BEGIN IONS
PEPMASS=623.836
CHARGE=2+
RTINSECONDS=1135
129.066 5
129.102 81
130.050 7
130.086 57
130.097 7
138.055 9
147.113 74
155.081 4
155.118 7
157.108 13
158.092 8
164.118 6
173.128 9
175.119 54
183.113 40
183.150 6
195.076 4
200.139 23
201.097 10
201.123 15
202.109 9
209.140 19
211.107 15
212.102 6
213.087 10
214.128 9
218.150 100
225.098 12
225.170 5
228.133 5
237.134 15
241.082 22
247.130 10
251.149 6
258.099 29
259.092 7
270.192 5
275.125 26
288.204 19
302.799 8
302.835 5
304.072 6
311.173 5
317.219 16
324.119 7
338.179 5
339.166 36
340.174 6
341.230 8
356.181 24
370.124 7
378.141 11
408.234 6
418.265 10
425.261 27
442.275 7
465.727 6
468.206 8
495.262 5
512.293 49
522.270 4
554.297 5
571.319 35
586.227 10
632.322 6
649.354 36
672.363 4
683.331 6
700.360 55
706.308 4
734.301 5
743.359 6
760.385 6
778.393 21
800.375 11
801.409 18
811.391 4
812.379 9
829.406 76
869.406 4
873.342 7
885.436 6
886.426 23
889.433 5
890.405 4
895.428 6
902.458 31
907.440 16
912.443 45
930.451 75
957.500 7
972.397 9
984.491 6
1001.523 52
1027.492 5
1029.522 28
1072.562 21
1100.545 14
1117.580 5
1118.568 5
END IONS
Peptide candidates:
1. RIATEEETVAK - 99%
Formula: C52H91N15O20 | Theoretical neutral mass: 1245.6565 Da | Matched intensity: 51% | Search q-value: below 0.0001 | Protein match: Beta-ketoacyl-[acyl-carrier-protein] synthase III (fabH, B4ETC7) | Protein positions: 43-53 | Taxon: Proteus mirabilis | Precursor neutral mass: 1245.657 Da | Residues whose order the peaks leave open: R1-I2
Ions assigned: 218.150 = y2; 129.102 = y1-H2O; 829.406 = b7; 930.451 = b8; 147.113 = y1; 130.086 = y1-NH3; 700.360 = b6; 1001.523 = a9; 912.443 = b8-H2O; 571.319 = b5; 902.458 = a8; 1029.522 = b9; 200.139 = y2-H2O; 1072.562 = y10-H2O; 801.409 = a7; 317.219 = y3; 201.123 = y2-NH3; 1100.545 = b10; 418.265 = y4; 812.379 = b7-NH3; 341.230 = b3; 442.275 = b4; 683.331 = b6-NH3; 465.727 = b8++; 554.297 = b5-NH3; 270.192 = b2; 811.391 = b7-H2O; 672.363 = a6

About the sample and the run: The study's record names Candida albicans and Proteus mirabilis HI4320. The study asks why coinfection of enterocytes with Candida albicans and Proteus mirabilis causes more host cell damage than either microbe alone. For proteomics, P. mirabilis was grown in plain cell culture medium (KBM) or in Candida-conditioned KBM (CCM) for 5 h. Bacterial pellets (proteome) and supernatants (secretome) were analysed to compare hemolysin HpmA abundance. Sample conditions: strain: HI4320; medium: KBM cell culture medium; treatment: none (unconditioned medium); time: 5 h. The protease here was trypsin. The spectra were recorded on Q Exactive HF.